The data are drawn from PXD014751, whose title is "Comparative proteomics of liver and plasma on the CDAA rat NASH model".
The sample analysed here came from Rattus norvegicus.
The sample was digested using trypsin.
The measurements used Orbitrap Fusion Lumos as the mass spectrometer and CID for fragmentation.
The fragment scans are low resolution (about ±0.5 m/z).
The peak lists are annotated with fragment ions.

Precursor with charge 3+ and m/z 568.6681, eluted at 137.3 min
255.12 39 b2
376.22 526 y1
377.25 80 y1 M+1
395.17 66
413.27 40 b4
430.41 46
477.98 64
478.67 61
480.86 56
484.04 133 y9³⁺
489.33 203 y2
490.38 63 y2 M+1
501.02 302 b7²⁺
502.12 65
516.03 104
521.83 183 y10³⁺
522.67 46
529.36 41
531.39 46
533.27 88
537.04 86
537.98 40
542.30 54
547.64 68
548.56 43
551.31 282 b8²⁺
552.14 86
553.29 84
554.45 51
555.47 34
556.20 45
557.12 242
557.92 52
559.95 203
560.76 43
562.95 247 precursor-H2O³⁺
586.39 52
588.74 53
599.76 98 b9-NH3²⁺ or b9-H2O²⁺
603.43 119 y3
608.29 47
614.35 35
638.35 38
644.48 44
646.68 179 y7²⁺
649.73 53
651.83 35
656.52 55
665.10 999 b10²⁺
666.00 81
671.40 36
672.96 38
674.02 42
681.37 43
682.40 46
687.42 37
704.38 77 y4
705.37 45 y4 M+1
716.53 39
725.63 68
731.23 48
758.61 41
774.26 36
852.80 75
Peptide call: [Acetyl]-VLSADDK[TMT6plex]TNIK[TMT6plex] (prob. 99%)
PTMs: acetylation on the N-terminus, a TMT 6/10/11-plex tag on K7 and a TMT 6/10/11-plex tag on K11 | Formula: C69[13C]8H132N16[15N]2O24 | Error: -2.7 ppm | Intensity explained: 56% | Bonds covered: 7 of 10 | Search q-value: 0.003